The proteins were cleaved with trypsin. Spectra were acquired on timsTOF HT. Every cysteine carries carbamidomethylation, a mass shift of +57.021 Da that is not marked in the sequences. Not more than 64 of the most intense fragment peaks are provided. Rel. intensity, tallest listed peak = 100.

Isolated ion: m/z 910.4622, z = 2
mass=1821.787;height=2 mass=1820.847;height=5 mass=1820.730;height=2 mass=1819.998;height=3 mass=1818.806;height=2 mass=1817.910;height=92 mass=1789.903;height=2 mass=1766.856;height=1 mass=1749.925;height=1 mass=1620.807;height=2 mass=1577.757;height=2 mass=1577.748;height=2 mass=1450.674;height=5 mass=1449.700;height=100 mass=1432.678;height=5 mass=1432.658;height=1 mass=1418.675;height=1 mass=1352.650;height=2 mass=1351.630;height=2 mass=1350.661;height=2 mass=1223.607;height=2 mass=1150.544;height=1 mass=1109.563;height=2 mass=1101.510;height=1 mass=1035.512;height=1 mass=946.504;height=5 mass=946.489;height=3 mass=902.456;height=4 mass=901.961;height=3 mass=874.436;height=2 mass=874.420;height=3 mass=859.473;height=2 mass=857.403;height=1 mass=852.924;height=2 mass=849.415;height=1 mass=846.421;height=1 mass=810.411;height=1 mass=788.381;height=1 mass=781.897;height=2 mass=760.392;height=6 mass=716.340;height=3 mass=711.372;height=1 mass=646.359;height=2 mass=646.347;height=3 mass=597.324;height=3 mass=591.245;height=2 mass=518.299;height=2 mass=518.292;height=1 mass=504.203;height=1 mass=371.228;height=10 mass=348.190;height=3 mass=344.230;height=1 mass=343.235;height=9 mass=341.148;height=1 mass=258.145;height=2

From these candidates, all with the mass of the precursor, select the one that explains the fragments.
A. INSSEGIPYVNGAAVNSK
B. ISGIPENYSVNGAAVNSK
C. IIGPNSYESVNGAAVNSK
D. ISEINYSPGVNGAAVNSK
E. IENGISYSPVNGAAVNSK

B fits best. Number of matched b and y ions: 5 for A, 17 for B, 7 for C, 6 for D and 5 for E.

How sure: very strong
Explained peaks: 258.145: b3 | 341.148: int(PEN) | 343.235: a4 | 348.190: y3 | 371.228: b4 | 518.292: y5 | 591.245: int(PENYS) | 597.324: b6 | 646.347: y7 | 711.372: b7 | 716.340: y14-18(2+) | 760.392: y8 | 781.897: y15(2+) | 810.411: y16(2+) | 857.403: b8-17 | 859.473: y9 | 874.436: b8 | 901.961: p-17(2+) | 902.456: p-17(2+)+i | 946.489: y10 | 1109.563: y11 | 1223.607: y12 | 1352.650: y13 | 1432.678: y14-17 | 1449.700: y14